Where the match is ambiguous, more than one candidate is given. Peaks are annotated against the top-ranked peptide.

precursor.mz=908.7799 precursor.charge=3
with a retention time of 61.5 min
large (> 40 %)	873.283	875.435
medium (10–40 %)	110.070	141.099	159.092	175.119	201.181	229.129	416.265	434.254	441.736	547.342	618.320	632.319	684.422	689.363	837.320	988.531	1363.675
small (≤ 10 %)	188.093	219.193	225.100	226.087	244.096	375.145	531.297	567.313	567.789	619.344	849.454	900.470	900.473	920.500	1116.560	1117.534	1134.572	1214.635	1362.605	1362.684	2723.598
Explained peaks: y1 +R = 175.12; y3 +QI = 416.27; y4 +D = 531.30; y5 +S = 618.32; y6 +A = 689.36; y7 +W = 875.44; y8 +I = 988.53; b1 +(+304.21)-E = 434.25; b2 +L = 547.34; b5 +HSE = 900.47; b7 +FS = 1134.57; b7^2 = 567.79; b8^2 +E = 632.32; b9 +V = 1362.68; b5-H2O^2 = 441.74; b7-H2O = 1116.56; int HS = 225.10; H immonium = 110.07; W immonium = 159.09
Assignment: (+304.21)-ELHSEFSEVMNEIWASDQIR (0.99)
Chemical formula: C112[13C]7H182N31[15N]O39S
Mass error: +0.4 ppm
Share of listed intensity explained: 53%
Bonds covered: 13 of 19
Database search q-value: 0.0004
Source protein: Trifunctional enzyme subunit alpha, mitochondrial (HADHA, P40939)
Location: 67-86
Measured neutral mass: 2723.318 Da

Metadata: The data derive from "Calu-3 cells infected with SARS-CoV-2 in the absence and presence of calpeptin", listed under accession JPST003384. Organism: Homo sapiens. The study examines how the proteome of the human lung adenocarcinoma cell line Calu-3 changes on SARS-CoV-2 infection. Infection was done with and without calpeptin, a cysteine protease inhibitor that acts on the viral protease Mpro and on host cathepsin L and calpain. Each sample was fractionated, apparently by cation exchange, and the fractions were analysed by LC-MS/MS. Conditions of this sample: strain: Calu-3; material: cells. Protease for the digest: trypsin. Which instrument? TripleTOF 5600.